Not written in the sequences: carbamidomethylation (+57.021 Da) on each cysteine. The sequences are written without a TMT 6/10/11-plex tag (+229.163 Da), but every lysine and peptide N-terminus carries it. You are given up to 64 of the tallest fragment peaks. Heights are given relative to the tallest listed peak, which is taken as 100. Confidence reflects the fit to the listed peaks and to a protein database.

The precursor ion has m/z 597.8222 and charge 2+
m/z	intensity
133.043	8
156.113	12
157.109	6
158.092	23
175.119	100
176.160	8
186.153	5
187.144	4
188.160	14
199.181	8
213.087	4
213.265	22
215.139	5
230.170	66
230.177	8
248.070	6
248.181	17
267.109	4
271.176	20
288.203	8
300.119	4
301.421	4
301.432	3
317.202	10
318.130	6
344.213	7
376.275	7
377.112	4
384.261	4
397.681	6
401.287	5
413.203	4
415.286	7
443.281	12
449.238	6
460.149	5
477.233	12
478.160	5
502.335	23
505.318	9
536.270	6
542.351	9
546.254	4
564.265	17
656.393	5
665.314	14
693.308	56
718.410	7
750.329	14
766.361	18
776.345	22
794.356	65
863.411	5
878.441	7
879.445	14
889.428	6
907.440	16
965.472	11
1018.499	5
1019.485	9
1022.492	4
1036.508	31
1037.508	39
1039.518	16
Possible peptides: {"SCSETLLR": "99%"}
Calculated mass: 1193.6277 Da
Error: +1.8 ppm
Explained intensity: 65%
Bond coverage: 7 of 7
Protein's organism: Mus musculus
Neutral mass: 1193.630 Da
Identified fragments:
* 175.119 = y1 +R
* 288.203 = y2 +L
* 401.287 = y3 +L
* 502.335 = y4 +T
* 718.410 = y6 +SE
* 878.441 = y7 +C
* 317.202 = b1 +S
* 477.233 = b2 +C
* 564.265 = b3 +S
* 693.308 = b4 +E
* 794.356 = b5 +T
* 907.440 = b6 +L
* 157.109 = y1-H2O
* 158.092 = y1-NH3
* 271.176 = y2-NH3
* 384.261 = y3-NH3
* 546.254 = b3-H2O
* 776.345 = b5-H2O
* 889.428 = b6-H2O
* 449.238 = a2
* 536.270 = a3
* 665.314 = a4
* 766.361 = a5
* 879.445 = a6
* 187.144 = int. TL-CO
* 215.139 = int. TL
* 248.070 = int. CS
* 300.119 = int. SET-H2O
* 318.130 = int. SET
* 377.112 = int. CSE
* 478.160 = int. CSET
* 133.043 = imm C(cam)
* 230.170 = tag ion

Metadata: The material is from Mus musculus. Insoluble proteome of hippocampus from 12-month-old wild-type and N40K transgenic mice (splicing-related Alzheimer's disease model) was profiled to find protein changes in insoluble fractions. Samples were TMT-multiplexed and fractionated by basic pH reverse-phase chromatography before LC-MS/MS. Recorded for this sample: run type: fraction series; material: hippocampus; time: 12 months of age; extract: RIPA-insoluble fraction (8 M urea, 2% SDS); tmt mix: wild type and N40K transgenic; fraction: 33. enzyme=trypsin. The mass spectrometer used was Q Exactive HF, with HCD as the fragmentation method.